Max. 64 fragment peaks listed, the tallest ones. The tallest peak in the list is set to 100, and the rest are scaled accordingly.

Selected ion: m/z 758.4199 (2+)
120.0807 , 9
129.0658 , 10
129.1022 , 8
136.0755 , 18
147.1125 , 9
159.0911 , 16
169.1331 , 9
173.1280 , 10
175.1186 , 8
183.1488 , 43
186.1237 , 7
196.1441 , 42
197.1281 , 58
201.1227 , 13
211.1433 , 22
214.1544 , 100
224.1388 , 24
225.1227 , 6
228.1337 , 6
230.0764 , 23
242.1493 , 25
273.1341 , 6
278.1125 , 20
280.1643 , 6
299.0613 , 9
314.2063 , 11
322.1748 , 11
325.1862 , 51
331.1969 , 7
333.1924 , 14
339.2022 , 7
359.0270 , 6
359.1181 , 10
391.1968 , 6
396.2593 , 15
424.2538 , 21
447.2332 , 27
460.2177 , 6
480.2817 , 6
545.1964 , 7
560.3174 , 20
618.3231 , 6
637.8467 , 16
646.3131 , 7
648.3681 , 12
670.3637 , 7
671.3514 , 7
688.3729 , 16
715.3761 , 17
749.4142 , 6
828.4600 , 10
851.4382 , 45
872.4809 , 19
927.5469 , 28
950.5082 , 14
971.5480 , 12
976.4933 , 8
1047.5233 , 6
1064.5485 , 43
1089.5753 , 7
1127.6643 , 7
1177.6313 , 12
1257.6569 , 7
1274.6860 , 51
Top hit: QLPLNVYQINWK - about even; or QLPINVYQINWK - about even
These differ only by I and L, which have the same mass.
Observed mass: 1514.825 Da
Peak labels (top candidate): 129.1022 y1-H2O | 136.0755 immonium Y | 147.1125 y1 | 159.0911 immonium W | 183.1488 internal LP-CO | 211.1433 internal LP | 214.1544 a2 | 224.1388 b2-H2O | 225.1227 b2-NH3 | 228.1337 internal LN | 242.1493 b2 | 322.1748 b3-NH3 | 325.1862 internal PLN | 333.1924 y2 | 339.2022 b3 | 391.1968 internal VYQ | 424.2538 internal PLNV | 447.2332 y3 | 560.3174 y4 | 637.8467 y10 2+ | 648.3681 b6-NH3 | 671.3514 y5-NH3 | 688.3729 y5 | 715.3761 internal PLNVYQ | 749.4142 p-H2O 2+ | 828.4600 b7 | 851.4382 y6 | 950.5082 y7 | 1047.5233 y8-NH3 | 1064.5485 y8 | 1177.6313 y9 | 1257.6569 y10-NH3 | 1274.6860 y10

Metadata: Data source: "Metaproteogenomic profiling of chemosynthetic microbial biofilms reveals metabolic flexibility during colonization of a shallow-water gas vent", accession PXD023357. Experimental condition: organism: microbial mat metagenome (Epsilon- and Gammaproteobacteria); material: filamentous microbial biofilm; setting: shallow-water marine gas vent, about 3 m depth; extract: total protein, Laemmli buffer and urea, in-gel trypsin digest; method: label-free nanoLC-MS/MS, C18, Q Exactive HF, data-dependent acquisition. Protease: trypsin.